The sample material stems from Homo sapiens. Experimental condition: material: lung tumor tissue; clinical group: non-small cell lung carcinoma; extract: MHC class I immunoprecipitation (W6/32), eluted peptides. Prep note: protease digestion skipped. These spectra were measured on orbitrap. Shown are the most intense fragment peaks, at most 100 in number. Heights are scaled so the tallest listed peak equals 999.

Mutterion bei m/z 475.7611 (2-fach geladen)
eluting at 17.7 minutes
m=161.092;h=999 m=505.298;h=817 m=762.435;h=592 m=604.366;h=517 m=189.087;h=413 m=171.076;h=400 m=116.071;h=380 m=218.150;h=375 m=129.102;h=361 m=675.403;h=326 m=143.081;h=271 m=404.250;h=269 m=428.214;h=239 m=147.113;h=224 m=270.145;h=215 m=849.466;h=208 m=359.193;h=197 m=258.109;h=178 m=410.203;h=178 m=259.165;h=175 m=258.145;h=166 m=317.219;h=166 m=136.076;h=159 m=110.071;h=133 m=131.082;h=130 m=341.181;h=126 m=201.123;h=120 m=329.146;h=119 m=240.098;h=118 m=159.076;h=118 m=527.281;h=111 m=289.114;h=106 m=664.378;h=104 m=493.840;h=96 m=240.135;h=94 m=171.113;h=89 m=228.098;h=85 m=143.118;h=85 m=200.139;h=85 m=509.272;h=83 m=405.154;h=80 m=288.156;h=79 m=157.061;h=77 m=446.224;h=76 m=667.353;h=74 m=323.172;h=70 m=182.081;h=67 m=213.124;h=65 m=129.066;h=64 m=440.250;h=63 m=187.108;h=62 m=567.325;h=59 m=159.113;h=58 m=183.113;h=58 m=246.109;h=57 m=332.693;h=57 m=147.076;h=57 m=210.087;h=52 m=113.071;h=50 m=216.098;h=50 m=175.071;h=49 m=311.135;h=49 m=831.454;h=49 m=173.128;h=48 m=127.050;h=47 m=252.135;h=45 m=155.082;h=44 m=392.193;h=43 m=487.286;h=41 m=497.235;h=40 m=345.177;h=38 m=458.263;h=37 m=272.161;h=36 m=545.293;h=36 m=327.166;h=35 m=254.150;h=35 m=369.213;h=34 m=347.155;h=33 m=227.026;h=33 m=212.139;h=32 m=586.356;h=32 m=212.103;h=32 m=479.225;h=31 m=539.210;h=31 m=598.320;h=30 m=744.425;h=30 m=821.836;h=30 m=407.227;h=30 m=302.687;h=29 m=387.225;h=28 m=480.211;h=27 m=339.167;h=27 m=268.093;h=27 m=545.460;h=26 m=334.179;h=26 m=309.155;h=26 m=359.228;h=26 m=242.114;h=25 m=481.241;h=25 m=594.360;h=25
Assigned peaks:
ion	m/z
y1	147.113
y2	218.150
y3	317.219
y4	404.250
y5	505.298
y6	604.366
y6++	302.687
y7	675.403
y8	762.435
y9	849.466
b2	189.087
b4	347.155
b5	446.224
y1-H2O	129.102
y2-H2O	200.139
y2-NH3	201.123
y4-NH3	387.225
y5-H2O	487.286
y6-H2O	586.356
y8-H2O	744.425
y9-H2O	831.454
b2-H2O	171.076
b3-H2O	258.109
b4-H2O	329.146
b5-H2O	428.214
a2	161.092
int SA-CO	131.082
int AV-CO	143.118
int SS-CO	147.076
int SS-H2O	157.061
int SA	159.076
int SV-CO	159.113
int AV	171.113
int SS	175.071
int SV	187.108
int SSA-H2O	228.098
int SAV-H2O	240.135
int SSA	246.109
int AVT-H2O	254.150
int SAV	258.145
int VTS-H2O	270.145
int AVT	272.161
int VTS	288.156
int SSAV	345.177
int SAVT	359.193
Likeliest peptide: TSSAVTSVAK, probability 99%
Molecular formula: C39H71N11O16 | Error: -0.4 ppm | Matched intensity: 69% | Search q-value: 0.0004 | Source protein: Interferon alpha-inducible protein 27, mitochondrial (IFI27, P40305) | Taxon: Homo sapiens | Precursor neutral mass: 949.508 Da | Order taken from the database: none